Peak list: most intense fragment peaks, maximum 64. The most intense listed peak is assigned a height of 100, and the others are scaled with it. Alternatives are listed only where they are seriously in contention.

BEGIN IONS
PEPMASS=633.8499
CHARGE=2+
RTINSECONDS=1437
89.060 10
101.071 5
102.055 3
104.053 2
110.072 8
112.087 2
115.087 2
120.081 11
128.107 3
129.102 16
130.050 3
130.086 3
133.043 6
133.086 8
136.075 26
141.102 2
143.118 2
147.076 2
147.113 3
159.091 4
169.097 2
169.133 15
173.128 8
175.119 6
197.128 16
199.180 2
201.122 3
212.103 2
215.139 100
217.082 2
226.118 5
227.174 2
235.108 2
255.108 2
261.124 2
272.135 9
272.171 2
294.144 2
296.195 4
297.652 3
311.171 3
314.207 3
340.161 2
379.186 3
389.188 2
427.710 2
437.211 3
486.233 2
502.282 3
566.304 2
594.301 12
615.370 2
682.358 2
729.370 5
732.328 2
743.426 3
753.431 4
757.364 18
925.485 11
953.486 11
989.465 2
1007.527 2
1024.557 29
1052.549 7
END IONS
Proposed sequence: RDPPQYPVVPV
Confidence: very high, 99%
Mods: none | Molecular formula: C59H91N15O16 | Calculated monoisotopic mass: 1265.6768 Da | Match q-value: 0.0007 | Protein match: Non-secretory ribonuclease (RNASE2, P10153) | Location: 145-155 | Taxon: Homo sapiens | Neutral mass: 1265.685 Da | Order not fixed by the main ion series: R1-D2, P3-Q5, P10-V11
Interpreted peaks: 215.14 [y_2], 314.21 [y_3], 272.14 [b_2], 594.30 [b_5], 297.65 [b_5^2], 757.36 [b_6], 379.19 [b_6^2], 427.71 [b_7^2], 953.49 [b_8], 1052.55 [b_9], 197.13 [y_2-H2O], 296.20 [y_3-H2O], 255.11 [b_2-NH3], 566.30 [b_10-H2O^2], 729.37 [a_6], 925.49 [a_8], 1024.56 [a_9], 226.12 [internal PQ], 261.12 [internal YP], 486.23 [internal PPQY], 682.36 [internal PPQYPV], 101.07 [immonium Q], 112.09 [immonium R-NH3], 136.08 [immonium Y]

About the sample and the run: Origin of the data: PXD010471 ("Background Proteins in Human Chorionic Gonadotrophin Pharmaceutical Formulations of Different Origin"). The sample was sourced from Homo sapiens. The protein sample was treated with trypsin for digestion. How were the spectra acquired? On Q Exactive, using HCD.